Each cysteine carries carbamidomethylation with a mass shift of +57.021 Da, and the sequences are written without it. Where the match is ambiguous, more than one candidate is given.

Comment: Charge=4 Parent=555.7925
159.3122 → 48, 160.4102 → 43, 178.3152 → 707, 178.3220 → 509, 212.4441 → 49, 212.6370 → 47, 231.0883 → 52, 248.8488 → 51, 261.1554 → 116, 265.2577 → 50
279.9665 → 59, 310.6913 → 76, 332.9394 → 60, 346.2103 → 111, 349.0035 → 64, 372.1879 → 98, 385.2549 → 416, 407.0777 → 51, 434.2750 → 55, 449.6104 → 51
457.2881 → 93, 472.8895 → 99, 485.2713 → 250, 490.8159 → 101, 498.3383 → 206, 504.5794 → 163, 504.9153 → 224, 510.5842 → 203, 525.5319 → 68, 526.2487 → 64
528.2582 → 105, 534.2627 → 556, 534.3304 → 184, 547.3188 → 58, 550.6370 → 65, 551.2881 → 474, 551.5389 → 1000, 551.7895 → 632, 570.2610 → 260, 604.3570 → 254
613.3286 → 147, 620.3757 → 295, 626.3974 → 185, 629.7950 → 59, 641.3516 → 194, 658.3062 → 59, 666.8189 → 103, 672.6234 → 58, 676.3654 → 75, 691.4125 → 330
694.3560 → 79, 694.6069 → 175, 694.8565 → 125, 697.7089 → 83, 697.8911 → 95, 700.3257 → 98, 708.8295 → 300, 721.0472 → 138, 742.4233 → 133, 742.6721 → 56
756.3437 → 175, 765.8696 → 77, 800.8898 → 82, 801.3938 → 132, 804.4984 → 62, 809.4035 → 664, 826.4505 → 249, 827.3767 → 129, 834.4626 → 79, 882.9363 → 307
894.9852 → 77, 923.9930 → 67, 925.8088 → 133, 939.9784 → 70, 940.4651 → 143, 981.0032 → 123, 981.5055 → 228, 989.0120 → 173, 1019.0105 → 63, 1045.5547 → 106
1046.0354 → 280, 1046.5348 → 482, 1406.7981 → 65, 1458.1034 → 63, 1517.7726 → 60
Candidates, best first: {"DKDGHWALAYTGTIAFIVNK": "99%"}
Modifications: none | Error: +1.5 ppm | Share of listed intensity explained: 59% | Bond coverage: 14 of 19 | Residues the ladder does not order: D1-K2, D3-G4, A9-T11, I17-V18
Matched peaks:
y2	261.1554
y5	620.3757
y5²⁺	310.6913
y6	691.4125
y6²⁺	346.2103
y7	804.4984
y15²⁺	834.4626
y18²⁺	989.0120
z4	457.2881
z5	604.3570
z12²⁺	641.3516
z13²⁺	697.8911
z15²⁺	826.4505
z16²⁺	894.9852
z18²⁺	981.0032
b11²⁺	629.7950
b12²⁺	658.3062
b13²⁺	708.8295
b13³⁺	472.8895
b14³⁺	510.5842
b15²⁺	800.8898
b15³⁺	534.2627
c5	570.2610
c6	756.3437
c7	827.3767
c8	940.4651
c12²⁺	666.8189
c15²⁺	809.4035
c16²⁺	882.9363
c19²⁺	1046.0354
p-H2O⁴⁺	551.2881
p-NH3⁴⁺	551.5389
p-NH3⁴⁺ M+1	551.7895
b15²⁺ M+1	801.3938
z18²⁺ M+1	981.5055
c19²⁺ M+1	1046.5348

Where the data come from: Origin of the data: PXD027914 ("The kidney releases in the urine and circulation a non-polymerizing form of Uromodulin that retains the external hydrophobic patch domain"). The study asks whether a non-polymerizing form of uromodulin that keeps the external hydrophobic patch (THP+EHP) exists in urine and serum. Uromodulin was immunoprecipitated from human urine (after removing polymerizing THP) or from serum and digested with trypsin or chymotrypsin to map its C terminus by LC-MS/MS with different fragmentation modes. Conditions of this sample: organism: Homo sapiens; method: Orbitrap Fusion Lumos, trypsin digest, EThcD. For digestion, trypsin was used. The method of fragmentation was EThcD.